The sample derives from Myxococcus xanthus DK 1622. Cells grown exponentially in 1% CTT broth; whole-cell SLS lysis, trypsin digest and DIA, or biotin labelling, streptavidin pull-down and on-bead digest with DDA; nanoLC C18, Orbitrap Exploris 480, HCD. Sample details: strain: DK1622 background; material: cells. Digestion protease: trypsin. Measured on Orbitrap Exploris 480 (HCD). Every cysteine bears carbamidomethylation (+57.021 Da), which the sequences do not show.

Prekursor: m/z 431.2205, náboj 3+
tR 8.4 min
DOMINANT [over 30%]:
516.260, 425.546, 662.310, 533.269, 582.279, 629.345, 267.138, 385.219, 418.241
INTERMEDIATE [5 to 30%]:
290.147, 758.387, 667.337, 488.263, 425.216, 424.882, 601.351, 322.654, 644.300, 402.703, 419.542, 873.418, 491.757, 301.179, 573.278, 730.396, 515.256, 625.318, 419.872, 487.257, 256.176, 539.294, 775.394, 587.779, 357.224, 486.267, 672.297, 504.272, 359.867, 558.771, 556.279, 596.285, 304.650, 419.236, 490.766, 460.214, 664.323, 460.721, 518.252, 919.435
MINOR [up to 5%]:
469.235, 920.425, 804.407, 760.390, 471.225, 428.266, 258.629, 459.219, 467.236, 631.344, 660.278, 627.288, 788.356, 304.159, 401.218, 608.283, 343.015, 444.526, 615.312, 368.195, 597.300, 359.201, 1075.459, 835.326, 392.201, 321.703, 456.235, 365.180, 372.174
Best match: VREMIEDKDR at M+1
Estimated confidence: probable
Also possible: KMLDHYQQTK [unlikely]
More than one peptide fits the precursor and some of the fragments.
Mods: none
Molecular formula: C52H91N17O19S
Matched intensity: 67%
Cleavages seen: 8 of 9
Residues the ladder does not order: V1-R2
Peak labels (first sequence):
290.147: y2+
418.241: y3+
533.269: y4+
267.138: y4++
662.310: y5+
775.394: y6+
256.176: b2+
385.219: b3+
516.260: b4+
629.345: b5+
758.387: b6+
873.418: b7+
558.771: b9++
401.218: y3-NH3+
515.256: y4-H2O+
644.300: y5-H2O+
322.654: y5-H2O++
587.779: y9-NH3++
368.195: b3-NH3+
357.224: a3+
488.263: a4+
601.351: a5+
730.396: a6+
424.882: prec-H2O+++
425.216: prec-NH3+++
425.546: prec-NH3+++ isotope